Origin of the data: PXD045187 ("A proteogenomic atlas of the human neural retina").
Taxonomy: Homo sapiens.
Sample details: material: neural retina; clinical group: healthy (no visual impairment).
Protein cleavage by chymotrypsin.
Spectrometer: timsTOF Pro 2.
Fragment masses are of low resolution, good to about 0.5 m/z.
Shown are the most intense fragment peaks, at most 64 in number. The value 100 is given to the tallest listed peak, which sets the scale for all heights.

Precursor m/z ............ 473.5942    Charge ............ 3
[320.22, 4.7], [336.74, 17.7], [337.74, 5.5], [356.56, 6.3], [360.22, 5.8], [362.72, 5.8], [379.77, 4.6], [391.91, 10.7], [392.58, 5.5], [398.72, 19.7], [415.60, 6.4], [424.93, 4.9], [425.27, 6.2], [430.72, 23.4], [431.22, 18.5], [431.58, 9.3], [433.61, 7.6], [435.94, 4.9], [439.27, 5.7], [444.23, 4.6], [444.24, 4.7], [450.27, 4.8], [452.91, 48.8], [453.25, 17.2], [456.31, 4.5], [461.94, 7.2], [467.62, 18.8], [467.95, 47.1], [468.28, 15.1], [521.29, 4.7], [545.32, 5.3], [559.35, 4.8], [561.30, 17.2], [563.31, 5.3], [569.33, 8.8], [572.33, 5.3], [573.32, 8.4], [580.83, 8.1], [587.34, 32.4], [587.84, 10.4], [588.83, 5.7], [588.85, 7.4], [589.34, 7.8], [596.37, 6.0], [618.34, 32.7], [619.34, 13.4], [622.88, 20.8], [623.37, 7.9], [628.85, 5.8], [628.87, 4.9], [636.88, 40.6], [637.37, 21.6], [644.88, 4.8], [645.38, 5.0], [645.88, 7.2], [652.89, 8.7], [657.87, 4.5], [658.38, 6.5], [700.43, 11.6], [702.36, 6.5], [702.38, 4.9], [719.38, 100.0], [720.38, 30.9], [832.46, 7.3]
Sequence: NKRSTITSREVQ
Confidence: 99%
Competing matches: -
PTMs: none
Chemical formula: C57H103N21O21
Calculated mass: 1417.7637 Da
Mass error: -2.1 ppm
Explained intensity: 37%
Backbone bonds with an ion: 5 of 11
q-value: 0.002
Protein: Histone H2B type 3-B (H2BC26, Q8N257)
Residues: 85-96
Species: Homo sapiens
Measured neutral mass: 1417.761 Da
Stretches of unproven order: K2-T5, S8-V11
Peak assignments:
m/z 618.34: y5
m/z 719.38: y6
m/z 360.22: y6++
m/z 832.46: y7
m/z 652.89: y11++
m/z 700.43: b6
m/z 636.88: b11++
m/z 468.28: b4-H2O
m/z 569.33: b5-H2O
m/z 587.34: b5 or b10++
m/z 619.34: y5 iso1
m/z 720.38: y6 iso1